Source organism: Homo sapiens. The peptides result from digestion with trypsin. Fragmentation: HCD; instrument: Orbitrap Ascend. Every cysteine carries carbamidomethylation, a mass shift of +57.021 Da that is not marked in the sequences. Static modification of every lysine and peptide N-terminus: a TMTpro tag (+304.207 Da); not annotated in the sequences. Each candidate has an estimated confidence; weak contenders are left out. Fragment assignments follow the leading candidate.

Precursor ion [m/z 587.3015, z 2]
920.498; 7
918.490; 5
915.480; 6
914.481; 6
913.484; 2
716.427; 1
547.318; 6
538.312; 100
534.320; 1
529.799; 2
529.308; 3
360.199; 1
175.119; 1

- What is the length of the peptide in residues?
  7 residues in total.

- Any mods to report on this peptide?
  Yes; phosphorylation on S4.

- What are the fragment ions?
  y1 175.119 | y3 360.199 | b2 534.320 | p-H3PO4 2+ 538.312 | b4-H3PO4 716.427

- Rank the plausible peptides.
  * TQLS[+79.9663]QGR - high, 95%

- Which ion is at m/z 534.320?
  The ion b2 gives the peak at m/z 534.320; it corresponds to the first 2 residues (TQ), charge 1+.

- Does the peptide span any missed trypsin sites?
  No missed sites.